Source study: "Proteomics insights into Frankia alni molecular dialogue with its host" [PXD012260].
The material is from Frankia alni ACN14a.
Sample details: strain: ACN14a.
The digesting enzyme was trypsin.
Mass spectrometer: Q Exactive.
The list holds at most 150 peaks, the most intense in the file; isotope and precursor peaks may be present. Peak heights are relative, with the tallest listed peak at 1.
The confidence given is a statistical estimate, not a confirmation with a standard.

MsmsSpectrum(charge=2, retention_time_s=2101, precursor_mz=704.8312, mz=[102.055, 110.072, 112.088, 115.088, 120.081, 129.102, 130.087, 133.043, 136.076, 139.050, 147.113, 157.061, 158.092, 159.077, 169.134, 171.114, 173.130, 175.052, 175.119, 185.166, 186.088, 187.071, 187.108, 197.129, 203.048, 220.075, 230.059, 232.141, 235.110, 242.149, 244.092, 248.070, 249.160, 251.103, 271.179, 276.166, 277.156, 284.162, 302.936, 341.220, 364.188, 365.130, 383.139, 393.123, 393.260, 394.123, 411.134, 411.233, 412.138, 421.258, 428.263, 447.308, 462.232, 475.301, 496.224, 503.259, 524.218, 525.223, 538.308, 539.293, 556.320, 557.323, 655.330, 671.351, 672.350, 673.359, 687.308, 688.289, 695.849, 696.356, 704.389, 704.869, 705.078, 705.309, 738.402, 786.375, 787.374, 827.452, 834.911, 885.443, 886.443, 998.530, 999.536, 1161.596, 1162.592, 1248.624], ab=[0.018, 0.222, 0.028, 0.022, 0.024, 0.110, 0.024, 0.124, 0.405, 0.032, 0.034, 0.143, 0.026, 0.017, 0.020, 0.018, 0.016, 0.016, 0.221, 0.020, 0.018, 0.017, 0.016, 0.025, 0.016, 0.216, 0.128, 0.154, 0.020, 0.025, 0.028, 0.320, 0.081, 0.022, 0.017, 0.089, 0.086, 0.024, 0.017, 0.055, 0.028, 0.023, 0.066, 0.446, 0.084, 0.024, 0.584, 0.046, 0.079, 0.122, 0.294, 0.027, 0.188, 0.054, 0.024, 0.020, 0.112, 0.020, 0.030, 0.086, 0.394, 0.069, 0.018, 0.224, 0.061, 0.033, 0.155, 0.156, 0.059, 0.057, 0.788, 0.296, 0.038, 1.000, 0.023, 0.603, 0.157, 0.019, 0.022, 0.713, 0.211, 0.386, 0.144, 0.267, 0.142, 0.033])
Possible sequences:
  C[+57.0215]SYLVDDQPVGR: near certain
PTMs: carbamidomethylation on C1
Elemental formula: C59H93N17O21S
Precursor error: +1.8 ppm
Backbone bonds with an ion: 10 of 11
Source protein: Molybdopterin converting factor (FRAAL0938, Q0RS61)
Protein positions: 58-69
Species: Frankia alni
Order not shown by the fragments: P9-V10
Peak labels:
imm(R-NH3): 112.088
a1: 133.043
imm(Y): 136.076
y1-NH3: 158.092
internal-PV-CO: 169.134
y1: 175.119
internal-PV: 197.129
a2: 220.075
b2-H2O: 230.059
y2: 232.141
internal-DQ: 244.092
b2: 248.070
internal-YL-CO: 249.160
internal-SY: 251.103
internal-YL: 277.156
internal-SYL: 364.188
a3: 383.139
b3-H2O: 393.123
b3-H2O M+1: 394.123
b3: 411.134
y4-NH3: 411.233
b3 M+1: 412.138
y4: 428.263
a4: 496.224
b4: 524.218
b4 M+1: 525.223
y5-NH3: 539.293
y5: 556.320
y5 M+1: 557.323
y6: 671.351
y6 M+1: 672.350
y6 M+2: 673.359
y7: 786.375
y7 M+1: 787.374
y8: 885.443
y8 M+1: 886.443
y9: 998.530
y9 M+1: 999.536
y10: 1161.596
y10 M+1: 1162.592
y11: 1248.624